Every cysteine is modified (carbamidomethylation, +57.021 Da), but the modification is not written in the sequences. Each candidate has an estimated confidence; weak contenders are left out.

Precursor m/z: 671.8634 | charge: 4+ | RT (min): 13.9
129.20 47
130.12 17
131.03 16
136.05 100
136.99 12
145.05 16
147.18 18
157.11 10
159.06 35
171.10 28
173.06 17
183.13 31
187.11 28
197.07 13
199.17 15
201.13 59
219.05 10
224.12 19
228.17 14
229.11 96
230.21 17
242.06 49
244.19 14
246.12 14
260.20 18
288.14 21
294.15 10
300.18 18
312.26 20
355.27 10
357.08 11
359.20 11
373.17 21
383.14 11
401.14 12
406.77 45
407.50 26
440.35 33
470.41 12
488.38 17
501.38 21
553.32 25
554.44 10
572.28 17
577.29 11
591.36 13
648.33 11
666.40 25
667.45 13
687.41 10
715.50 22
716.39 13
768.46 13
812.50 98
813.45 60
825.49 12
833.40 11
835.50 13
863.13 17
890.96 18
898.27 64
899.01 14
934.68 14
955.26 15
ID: IDATSASMLASRFDVSGYPTIKILK [0.99]
Chemical formula: C120H198N30O37S; Precursor error: -0.4 ppm; Intensity explained: 47%; Cleavages seen: 10 of 24; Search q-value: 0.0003; Residues the ladder does not order: I1-D2, S5-L9, A10-Y18, T20-I21
Fragment matches: 147.18: y(1), 260.20: y(2), 187.11: y(3)++, 501.38: y(4), 715.50: y(6), 812.50: y(7), 406.77: y(7)++, 898.27: y(16)++, 229.11: b(2), 300.18: b(3), 401.14: b(4), 355.27: y(3)-H2O, 383.14: b(4)-H2O, 201.13: a(2), 373.17: a(4) or y(3), 136.05: immonium Y, 716.39: y(6) isotope, 813.45: y(7) isotope

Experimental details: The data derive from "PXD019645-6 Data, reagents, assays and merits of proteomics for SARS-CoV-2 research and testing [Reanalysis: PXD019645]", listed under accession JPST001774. The data also support Vero E6 genome annotation and spectral libraries for DIA and PRM assays of viral proteins. For digestion, trypsin was used. Spectra from Orbitrap Fusion Lumos. Low-resolution MS/MS; allow 0.5 m/z on fragment masses.